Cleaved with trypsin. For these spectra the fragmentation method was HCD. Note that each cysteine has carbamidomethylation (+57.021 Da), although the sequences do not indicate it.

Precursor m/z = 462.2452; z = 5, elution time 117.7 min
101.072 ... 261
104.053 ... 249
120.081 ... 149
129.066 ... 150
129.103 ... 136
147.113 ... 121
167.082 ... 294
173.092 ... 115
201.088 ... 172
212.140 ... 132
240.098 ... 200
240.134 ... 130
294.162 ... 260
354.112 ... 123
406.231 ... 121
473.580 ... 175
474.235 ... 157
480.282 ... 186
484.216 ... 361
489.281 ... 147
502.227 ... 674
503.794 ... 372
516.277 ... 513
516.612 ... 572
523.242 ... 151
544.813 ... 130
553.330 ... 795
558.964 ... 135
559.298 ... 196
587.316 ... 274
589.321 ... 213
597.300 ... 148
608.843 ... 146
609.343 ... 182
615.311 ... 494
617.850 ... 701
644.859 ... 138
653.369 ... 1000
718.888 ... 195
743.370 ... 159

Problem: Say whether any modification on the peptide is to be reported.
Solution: No, there is none to report.

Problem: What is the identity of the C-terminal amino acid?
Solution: Lysine, symbol K.

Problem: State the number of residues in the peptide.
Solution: 19 residues.

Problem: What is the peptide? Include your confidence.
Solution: ERESLQQMAEVTREGFRLK 0.99

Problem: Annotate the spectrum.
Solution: 101.072: Imm-Q | 104.053: Imm-M | 120.081: Imm-F | 129.103: y1-H2O | 147.113: y1 | 173.092: internal AE-CO | 201.088: internal AE | 474.235: a4 | 484.216: b4-H2O | 502.227: b4 | 503.794: y8++ | 544.813: y9-NH3++ | 553.330: y9++ | 587.316: a5 | 597.300: b5-H2O | 608.843: y10-H2O++ | 609.343: y10-NH3++ | 615.311: b5 | 617.850: y10++ | 644.859: y11-NH3++ | 653.369: y11++ | 718.888: y12++ | 743.370: b6

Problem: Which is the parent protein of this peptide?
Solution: Glucosidase 2 subunit beta (PRKCSH, P14314), residues 123 to 141.

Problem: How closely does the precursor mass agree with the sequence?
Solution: That is an error of +4.1 ppm, since the calculated m/z is 462.2433.

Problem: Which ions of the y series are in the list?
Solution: y1, y8, y9, y10, y11 and y12.

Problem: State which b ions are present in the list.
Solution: b4, b5 and b6.